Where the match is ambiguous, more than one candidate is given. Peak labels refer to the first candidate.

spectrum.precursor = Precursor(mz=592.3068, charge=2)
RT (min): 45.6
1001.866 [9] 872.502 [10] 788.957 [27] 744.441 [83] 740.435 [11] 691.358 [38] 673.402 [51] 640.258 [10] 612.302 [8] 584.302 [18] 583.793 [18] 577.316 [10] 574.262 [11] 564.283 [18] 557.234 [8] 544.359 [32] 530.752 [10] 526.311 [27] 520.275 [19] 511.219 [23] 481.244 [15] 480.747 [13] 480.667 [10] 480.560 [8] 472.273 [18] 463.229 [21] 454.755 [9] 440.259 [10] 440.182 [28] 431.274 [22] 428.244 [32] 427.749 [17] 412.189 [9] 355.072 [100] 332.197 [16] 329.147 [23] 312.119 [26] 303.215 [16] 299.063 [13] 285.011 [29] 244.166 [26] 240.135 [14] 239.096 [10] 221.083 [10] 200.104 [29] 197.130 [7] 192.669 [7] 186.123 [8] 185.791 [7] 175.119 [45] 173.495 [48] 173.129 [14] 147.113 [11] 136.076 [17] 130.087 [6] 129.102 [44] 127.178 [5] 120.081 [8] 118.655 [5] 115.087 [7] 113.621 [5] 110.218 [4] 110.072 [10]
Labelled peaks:
175.119  y1
303.215  y2
431.274  y3
544.359  y4
673.402  y5
744.441  y6
872.502  y7
472.273  y8 2+
312.119  b3
440.182  b4
511.219  b5
640.258  b6
427.749  y7-H2O 2+
428.244  y7-NH3 2+
583.793  p-NH3 2+
329.147  internal-EAQ
Candidates, best first: {"(-17.03)-QEAQAELQKR": 0.99}
Elemental formula: C49H82N16O18; Theoretical neutral mass: 1182.5993 Da; Error: -0.2 ppm; Bond coverage: 8 of 9; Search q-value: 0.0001; Taxon: Homo sapiens

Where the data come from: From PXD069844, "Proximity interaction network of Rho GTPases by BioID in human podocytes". The sample comes from Homo sapiens. The sample: material: immortalized podocytes, streptavidin pulldown; treatment: BioID bait Cdc42; genotype: wild type. The proteins underwent trypsin digestion. The data come from Orbitrap Fusion.